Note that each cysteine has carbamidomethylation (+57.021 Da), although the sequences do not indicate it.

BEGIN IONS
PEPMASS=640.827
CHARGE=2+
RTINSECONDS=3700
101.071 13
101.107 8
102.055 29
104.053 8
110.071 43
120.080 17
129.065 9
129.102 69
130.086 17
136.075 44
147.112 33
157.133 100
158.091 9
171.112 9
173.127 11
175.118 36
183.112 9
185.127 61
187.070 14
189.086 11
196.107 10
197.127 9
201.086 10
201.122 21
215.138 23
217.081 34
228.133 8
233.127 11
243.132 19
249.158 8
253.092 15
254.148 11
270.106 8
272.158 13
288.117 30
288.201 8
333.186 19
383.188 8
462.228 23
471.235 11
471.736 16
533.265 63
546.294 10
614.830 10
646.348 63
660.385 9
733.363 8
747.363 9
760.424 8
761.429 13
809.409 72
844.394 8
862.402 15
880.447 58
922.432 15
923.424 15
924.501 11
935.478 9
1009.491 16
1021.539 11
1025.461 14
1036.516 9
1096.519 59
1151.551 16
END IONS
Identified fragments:
imm(E)	102.055
imm(Y)	136.075
a2	157.133
y1-NH3	158.091
internal-LS-CO	173.127
y1	175.118
internal-LS-H2O	183.112
b2	185.127
internal-SE-CO	189.086
internal-EA	201.086
internal-LS	201.122
internal-SE	217.081
b3-H2O	254.148
internal-SEA-H2O	270.106
b3	272.158
internal-SEA	288.117
y3	333.186
b4-H2O	383.188
y4	462.228
y5	533.265
y6	646.348
y7	809.409
y8	880.447
y9	1009.491
y10	1096.519
Best candidate: ALSEAYLAETGR (0.99)
Formula: C55H89N15O20 | Matched intensity: 59% | From protein: Annexin (anxa3b, A0A671W8I4) | Species: Sparus aurata | Order not fixed by the main ion series: A1-L2, T10-G11

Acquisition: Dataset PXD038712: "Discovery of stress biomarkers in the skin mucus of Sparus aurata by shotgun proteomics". Material from Sparus aurata was analysed. Peptides were generated by digestion with trypsin. Acquisition was done on Q Exactive.